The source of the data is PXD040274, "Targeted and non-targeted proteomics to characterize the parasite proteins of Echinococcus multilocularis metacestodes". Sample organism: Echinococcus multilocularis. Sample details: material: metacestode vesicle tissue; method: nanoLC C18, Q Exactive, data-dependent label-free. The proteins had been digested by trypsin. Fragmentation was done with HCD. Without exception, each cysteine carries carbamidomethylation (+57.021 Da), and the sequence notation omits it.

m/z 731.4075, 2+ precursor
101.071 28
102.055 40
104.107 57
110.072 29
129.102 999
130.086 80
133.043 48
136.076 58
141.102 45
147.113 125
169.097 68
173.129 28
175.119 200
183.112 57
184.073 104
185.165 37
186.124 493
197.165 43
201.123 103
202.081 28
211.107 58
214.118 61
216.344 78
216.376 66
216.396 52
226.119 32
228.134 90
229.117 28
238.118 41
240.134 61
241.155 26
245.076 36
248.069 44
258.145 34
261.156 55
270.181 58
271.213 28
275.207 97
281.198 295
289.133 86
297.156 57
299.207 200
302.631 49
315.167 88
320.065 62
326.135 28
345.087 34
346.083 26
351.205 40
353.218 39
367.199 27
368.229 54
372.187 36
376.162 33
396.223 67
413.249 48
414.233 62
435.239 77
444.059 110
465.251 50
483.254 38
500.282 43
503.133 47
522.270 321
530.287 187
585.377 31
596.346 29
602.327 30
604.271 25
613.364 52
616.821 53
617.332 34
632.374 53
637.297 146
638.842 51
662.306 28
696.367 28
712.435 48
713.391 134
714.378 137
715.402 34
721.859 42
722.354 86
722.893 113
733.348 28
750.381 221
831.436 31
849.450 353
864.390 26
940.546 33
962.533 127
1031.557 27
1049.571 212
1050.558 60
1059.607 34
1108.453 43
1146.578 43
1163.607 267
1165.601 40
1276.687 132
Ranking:
* GKLNSIVLDSCKK | very strong
Calculated mass: 1460.8021 Da
Matched intensity: 66%
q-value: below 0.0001
From protein: Adenylyl cyclase-associated protein (EmuJ_000897100, A0A068YG57)
Taxon: Echinococcus multilocularis
Fragment assignments: 129.102 is y1-H2O+, 130.086 is y1-NH3+, 133.043 is imm. C(cam), 147.113 is y1+, 169.097 is b2-NH3+, 173.129 is internal SI-CO, 183.112 is internal SI-H2O, 184.073 is internal NS-H2O, 186.124 is b2+, 201.123 is internal SI, 202.081 is internal NS, 228.134 is internal LN, 229.117 is internal LD, 248.069 is internal SC, 271.213 is a3+, 275.207 is y2+, 281.198 is b3-H2O+, 289.133 is internal CK, 297.156 is internal LNS-H2O, 299.207 is b3+, 315.167 is internal LNS, 376.162 is internal SCK, 396.223 is b4-NH3+, 413.249 is b4+, 414.233 is internal NSIV, 435.239 is y3+, 483.254 is b5-NH3+, 500.282 is b5+, 522.270 is y4+, 613.364 is b6+, 637.297 is y5+, 712.435 is b7+, 722.893 is precursor-NH3++, 733.348 is y6-NH3+, 750.381 is y6+, 831.436 is y7-H2O+, 849.450 is y7+, 940.546 is b9+, 962.533 is y8+, 1031.557 is y9-H2O+, 1049.571 is y9+, 1146.578 is y10-NH3+, 1163.607 is y10+, 1276.687 is y11+